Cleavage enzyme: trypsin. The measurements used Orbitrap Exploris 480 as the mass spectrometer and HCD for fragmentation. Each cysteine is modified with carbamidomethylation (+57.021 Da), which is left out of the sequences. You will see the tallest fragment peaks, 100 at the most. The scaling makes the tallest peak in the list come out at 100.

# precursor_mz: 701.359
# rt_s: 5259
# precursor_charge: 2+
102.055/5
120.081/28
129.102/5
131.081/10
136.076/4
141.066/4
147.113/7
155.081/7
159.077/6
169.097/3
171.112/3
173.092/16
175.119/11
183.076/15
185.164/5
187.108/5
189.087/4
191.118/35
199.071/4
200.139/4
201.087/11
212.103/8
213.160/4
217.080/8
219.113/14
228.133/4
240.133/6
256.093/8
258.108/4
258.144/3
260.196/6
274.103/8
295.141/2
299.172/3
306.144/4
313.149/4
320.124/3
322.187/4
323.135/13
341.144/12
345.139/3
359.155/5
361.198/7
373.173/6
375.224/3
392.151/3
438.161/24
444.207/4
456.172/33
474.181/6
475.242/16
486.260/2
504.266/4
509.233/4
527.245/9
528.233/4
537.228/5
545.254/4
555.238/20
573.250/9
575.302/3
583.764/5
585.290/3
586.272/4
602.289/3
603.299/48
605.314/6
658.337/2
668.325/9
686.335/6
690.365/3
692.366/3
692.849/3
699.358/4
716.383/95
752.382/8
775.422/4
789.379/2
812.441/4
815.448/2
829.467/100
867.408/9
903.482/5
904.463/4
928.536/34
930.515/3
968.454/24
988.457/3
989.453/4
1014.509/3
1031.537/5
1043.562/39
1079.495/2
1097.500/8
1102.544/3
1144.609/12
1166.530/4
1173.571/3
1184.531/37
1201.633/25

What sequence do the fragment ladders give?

Precursor m/z 701.359 at 2+ works out to 1400.703 Da neutral mass.

Reading from the C-terminal end, the y series starts at water plus a proton (19.018):
y1 175.119: +156.101 = R
y2 361.198: +186.079 = W
y3 475.242: +114.044 = N
y4 603.299: +128.057 = Q
y5 716.383: +113.084 = L/I
y6 829.467: +113.084 = L/I
y7 928.536: +99.069 = V
y8 1043.562: +115.026 = D
y9 1144.609: +101.047 = T
y10 1201.633: +57.024 = G
Going from the last y ion to the whole peptide (MH+): 200.08 = a gap that could be A + E

b series, read from the N-terminus, starting from a proton (1.007):
b2 201.087: +200.080 = a gap that could be A + E
b3 258.108: +57.021 = G
b4 359.155: +101.047 = T
b5 474.181: +115.026 = D
b6 573.250: +99.069 = V
b7 686.335: +113.085 = L/I

Reading, N- to C-terminus: [200.080]GTDVLLQNWR (unresolved stretches are given as masses). Mass does not tell L from I, so L stands for either.

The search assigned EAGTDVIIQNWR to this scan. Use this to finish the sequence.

EA accounts for the 200.080 gap (calc. 200.080).
Total: 1400.705 Da calculated, 1400.703 Da from the precursor.

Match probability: 99%
What each peak is: 102.055 -> a_1+; 131.081 -> int. GT-CO; 141.066 -> int. GT-H2O; 159.077 -> int. GT; 173.092 -> a_2+; 175.119 -> y_1+; 183.076 -> b_2-H2O+; 185.164 -> int. VI-CO; 189.087 -> int. TD-CO; 199.071 -> int. TD-H2O; 201.087 -> b_2+; 213.160 -> int. VI; 217.080 -> int. TD; 256.093 -> int. GTD-H2O; 258.108 -> b_3+; 274.103 -> int. GTD; 341.144 -> b_4-H2O+; 345.139 -> int. AGTD; 359.155 -> b_4+; 361.198 -> y_2+; 373.173 -> int. GTDV; 456.172 -> b_5-H2O+; 474.181 -> b_5+; 475.242 -> y_3+; 545.254 -> a_6+; 555.238 -> b_6-H2O+; 573.250 -> b_6+; 585.290 -> y_4-H2O+; 586.272 -> y_4-NH3+; 603.299 -> y_4+; 658.337 -> a_7+; 668.325 -> b_7-H2O+; 686.335 -> b_7+; 692.849 -> p-NH3++; 699.358 -> y_5-NH3+; 716.383 -> y_5+; 812.441 -> y_6-NH3+; 829.467 -> y_6+; 928.536 -> y_7+; 1043.562 -> y_8+; 1144.609 -> y_9+; 1201.633 -> y_10+
Further peaks fit a co-eluting peptide: AFSETDFTEDLK (2+, m/z 701.82): 147.113 -> y_1+; 219.113 -> b_2+; 260.196 -> y_2+; 306.144 -> b_3+; 375.224 -> y_3+; 504.266 -> y_4+; 605.314 -> y_5+; 752.382 -> y_6+; 867.408 -> y_7+; 968.454 -> y_8+; 1097.500 -> y_9+; 1184.531 -> y_10+